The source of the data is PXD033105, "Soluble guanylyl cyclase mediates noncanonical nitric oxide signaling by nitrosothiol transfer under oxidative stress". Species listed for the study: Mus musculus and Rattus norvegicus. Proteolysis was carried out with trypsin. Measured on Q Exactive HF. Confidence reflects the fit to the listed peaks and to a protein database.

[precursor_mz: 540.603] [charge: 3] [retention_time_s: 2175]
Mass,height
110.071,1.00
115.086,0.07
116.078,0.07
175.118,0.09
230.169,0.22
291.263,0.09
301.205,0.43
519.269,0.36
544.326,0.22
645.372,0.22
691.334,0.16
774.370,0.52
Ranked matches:
* (tmt)-AVGSTHM(ox)NEVSSR | 90%
Modified residues: a TMT 6/10/11-plex tag on the N-terminus and oxidation on M7
Theoretical neutral mass: 1618.7936 Da
Residues the ladder does not order: V2-S4, H6-M7, N8-S12
Marked peaks:
110.071: Imm-H
774.370: y7-CH4SO
301.205: b1
519.269: p-CH4SO^3
645.372: b5
544.326: b4
230.169: intact tag
691.334: y6
175.118: y1